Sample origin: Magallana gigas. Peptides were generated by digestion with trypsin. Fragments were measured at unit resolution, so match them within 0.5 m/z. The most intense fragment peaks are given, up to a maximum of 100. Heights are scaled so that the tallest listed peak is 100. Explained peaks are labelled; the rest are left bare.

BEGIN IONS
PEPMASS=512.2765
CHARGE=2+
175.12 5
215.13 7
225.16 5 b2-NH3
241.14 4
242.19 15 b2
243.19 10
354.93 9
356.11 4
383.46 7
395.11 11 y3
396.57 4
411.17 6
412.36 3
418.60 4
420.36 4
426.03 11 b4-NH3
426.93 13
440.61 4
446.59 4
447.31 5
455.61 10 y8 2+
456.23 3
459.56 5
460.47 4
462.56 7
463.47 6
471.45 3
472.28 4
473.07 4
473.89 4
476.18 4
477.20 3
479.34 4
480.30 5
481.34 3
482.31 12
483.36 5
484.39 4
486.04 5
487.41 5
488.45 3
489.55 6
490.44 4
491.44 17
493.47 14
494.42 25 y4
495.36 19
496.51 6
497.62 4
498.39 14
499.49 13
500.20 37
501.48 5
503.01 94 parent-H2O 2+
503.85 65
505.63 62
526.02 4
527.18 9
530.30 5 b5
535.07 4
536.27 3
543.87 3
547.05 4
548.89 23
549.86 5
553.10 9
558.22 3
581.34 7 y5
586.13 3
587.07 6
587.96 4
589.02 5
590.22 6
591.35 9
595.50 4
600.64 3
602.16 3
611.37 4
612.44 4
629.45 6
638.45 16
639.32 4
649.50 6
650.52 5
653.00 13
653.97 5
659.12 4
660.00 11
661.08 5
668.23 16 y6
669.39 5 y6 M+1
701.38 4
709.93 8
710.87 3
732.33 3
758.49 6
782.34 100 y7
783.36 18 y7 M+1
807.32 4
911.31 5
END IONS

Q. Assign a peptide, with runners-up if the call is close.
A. LQNSSVFTK
ID confidence: secure

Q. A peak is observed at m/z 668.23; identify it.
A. What appears at m/z 668.23 is y6, namely the last 6 residues (SSVFTK), charge 1+.

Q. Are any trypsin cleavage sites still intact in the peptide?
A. No.

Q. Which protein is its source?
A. Lys-63-specific deubiquitinase BRCC36 (CGI_10026832, K1R0R3), residues 210 to 218; the same sequence is also encoded elsewhere (other genes: 8).